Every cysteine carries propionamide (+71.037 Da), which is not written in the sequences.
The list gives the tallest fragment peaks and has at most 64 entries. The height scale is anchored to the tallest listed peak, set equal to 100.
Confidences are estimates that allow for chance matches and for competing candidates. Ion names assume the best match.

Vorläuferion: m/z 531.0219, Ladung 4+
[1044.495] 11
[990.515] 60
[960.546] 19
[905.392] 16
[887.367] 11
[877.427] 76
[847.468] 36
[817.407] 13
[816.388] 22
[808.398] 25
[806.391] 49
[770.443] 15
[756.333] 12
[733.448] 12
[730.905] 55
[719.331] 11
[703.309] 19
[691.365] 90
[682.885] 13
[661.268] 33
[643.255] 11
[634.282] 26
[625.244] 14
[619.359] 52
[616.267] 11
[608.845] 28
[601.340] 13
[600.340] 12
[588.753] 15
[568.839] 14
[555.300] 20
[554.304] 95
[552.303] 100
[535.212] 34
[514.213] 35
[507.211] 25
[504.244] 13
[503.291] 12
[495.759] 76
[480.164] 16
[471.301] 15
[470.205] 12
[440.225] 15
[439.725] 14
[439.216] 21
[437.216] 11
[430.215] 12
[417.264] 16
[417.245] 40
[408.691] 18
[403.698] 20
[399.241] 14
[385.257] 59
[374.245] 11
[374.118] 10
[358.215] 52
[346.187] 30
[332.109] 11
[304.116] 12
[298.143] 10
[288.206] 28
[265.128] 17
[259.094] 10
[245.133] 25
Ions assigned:
* 288.206 = y2
* 417.245 = y3
* 554.304 = y4
* 691.365 = y5
* 346.187 = y5(2+)
* 806.391 = y6
* 403.698 = y6(2+)
* 877.427 = y7
* 439.216 = y7(2+)
* 990.515 = y8
* 495.759 = y8(2+)
* 552.303 = y9(2+)
* 608.845 = y10(2+)
* 730.905 = y12(2+)
* 661.268 = b6
* 905.392 = b8
* 399.241 = y3-H2O
* 430.215 = y7-H2O(2+)
* 600.340 = y10-NH3(2+)
* 514.213 = b5-H2O
* 643.255 = b6-H2O
* 887.367 = b8-H2O
* 259.094 = internal EE
* 332.109 = internal SDE
* 358.215 = internal PFL
* 374.118 = internal DEE
* 374.245 = internal FLI
* 437.216 = internal LADH
Proposed sequence: SLSDEEPFLILADHHEIR
Certainty: 0.99
Modified residues: none
Elemental formula: C94H145N25O31
Bonds covered: 10 of 17
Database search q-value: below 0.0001
Protein: Low-density lipoprotein receptor-related protein 1B (LRP1B, Q9NZR2)
Neutral mass: 2120.058 Da

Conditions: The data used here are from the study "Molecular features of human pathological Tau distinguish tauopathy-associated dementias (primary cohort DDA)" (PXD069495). Taxonomy: Homo sapiens. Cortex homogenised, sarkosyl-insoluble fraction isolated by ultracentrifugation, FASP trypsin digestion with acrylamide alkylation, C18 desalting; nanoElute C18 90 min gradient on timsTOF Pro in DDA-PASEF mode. Sample details: material: cerebral cortex; clinical group: chronic traumatic encephalopathy; extract: sarkosyl-insoluble fraction. Proteins were cut into peptides with trypsin. MS/MS acquired on timsTOF Pro.